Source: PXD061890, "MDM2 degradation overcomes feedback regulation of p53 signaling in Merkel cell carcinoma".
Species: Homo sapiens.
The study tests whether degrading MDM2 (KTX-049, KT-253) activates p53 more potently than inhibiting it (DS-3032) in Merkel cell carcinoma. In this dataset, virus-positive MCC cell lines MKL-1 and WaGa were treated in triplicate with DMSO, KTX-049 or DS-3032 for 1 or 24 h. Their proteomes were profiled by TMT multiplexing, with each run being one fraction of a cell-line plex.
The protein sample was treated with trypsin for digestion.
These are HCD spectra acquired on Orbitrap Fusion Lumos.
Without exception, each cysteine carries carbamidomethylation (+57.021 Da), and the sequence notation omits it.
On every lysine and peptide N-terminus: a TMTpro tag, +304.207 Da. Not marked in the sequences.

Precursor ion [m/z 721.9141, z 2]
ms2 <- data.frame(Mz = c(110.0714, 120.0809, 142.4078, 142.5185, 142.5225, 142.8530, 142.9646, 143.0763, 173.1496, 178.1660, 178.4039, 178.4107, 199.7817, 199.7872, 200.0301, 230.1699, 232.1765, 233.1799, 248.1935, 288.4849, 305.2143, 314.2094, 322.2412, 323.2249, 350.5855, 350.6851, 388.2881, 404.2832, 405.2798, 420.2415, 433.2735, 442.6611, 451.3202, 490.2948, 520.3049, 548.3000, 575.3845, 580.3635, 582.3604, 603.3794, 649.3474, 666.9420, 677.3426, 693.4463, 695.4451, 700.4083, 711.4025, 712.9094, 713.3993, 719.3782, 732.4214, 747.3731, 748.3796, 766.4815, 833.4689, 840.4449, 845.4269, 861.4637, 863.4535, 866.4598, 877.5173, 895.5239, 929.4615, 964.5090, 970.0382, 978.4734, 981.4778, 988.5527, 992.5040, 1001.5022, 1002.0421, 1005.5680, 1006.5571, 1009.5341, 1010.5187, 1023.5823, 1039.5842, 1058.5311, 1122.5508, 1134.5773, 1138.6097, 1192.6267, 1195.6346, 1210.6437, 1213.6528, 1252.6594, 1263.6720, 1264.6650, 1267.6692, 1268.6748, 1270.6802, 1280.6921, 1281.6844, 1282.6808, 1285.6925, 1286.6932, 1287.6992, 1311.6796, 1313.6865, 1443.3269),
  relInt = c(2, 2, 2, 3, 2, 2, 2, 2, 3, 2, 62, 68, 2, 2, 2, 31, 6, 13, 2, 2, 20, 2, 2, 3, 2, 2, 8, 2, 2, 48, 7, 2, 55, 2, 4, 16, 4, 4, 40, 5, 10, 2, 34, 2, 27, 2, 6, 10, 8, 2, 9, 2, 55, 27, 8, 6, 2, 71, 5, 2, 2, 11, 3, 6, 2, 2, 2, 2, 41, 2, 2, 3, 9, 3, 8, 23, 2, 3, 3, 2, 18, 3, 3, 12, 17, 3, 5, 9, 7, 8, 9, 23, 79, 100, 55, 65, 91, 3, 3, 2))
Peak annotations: tag ion (305.2143) | b1 (420.2415) | y1 (451.3202) | a2 (520.3049) | b2 (548.3000) | y2 (582.3604) | a3 (649.3474) | b3 (677.3426) | y3 (695.4451) | p-H2O 2+ (712.9094) | p-NH3 2+ (713.3993) | b4 (748.3796) | y4 (766.4815) | a5 (833.4689) | b5 (861.4637) | y5-H2O (877.5173) | y5 (895.5239) | a6 (964.5090) | b6 (992.5040) | y6-H2O (1005.5680) | y6-NH3 (1006.5571) | y6 (1023.5823)
Suggested sequence: DQEALMK
ID confidence: very strong
Modifications: only the fixed ones
Molecular formula: C50[13C]14H109N11[15N]4O19S
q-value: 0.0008
Protein: Myb-binding protein 1A (MYBBP1A, Q9BQG0)
Protein's organism: Homo sapiens
Observed mass: 1441.814 Da
Order not fixed by the main ion series: none